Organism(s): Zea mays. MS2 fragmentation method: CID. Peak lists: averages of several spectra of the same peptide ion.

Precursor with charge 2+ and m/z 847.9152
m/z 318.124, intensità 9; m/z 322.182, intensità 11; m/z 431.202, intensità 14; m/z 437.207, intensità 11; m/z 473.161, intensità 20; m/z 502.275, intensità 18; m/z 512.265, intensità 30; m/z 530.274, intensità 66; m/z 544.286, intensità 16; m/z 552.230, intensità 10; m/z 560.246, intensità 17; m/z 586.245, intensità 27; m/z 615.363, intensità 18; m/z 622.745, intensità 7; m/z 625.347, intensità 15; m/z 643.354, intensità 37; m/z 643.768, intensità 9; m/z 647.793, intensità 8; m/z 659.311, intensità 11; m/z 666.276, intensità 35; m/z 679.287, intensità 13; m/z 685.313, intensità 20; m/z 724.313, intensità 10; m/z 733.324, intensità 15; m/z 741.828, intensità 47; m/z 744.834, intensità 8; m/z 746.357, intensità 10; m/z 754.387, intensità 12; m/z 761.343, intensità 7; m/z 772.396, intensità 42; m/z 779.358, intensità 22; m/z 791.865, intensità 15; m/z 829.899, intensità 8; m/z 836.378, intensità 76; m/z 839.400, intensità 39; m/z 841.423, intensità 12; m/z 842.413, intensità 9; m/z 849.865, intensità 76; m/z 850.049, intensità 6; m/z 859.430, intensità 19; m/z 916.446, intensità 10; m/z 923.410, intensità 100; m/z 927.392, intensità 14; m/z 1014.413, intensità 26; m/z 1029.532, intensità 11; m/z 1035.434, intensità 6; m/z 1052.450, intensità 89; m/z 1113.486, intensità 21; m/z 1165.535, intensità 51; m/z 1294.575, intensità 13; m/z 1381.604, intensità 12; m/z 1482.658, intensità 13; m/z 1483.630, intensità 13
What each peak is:
TSE internal: 318.124
y2+: 322.182
TSEI internal: 431.202
y3+: 437.207
a5+: 502.275
b5-H2O+: 512.265
b5+: 530.274
y4+: 552.230
a6+: 615.363
b6-H2O+: 625.347
b6+: 643.354
y11++: 647.793
y5+: 666.276
y13++: 741.828
b7-H2O+: 754.387
y6-H2O+: 761.343
b7+: 772.396
y6+: 779.358
y7+: 836.378
b8-H2O+: 841.423
b8-H2O+ isotope: 842.413
b8+: 859.430
b9+: 916.446
y8+: 923.410
b10+: 1029.532
y9+: 1052.450
y10+: 1165.535
y11+: 1294.575
y12+: 1381.604
y13+: 1482.658
Putative IDs:
1. IVTSEIESGLNDDFR (99%)
Molecular formula: C72H115N19O28
Theoretical neutral mass: 1693.8159 Da
Cleavages seen: 12 of 14
Residues whose order the peaks leave open: I1-V2, F14-R15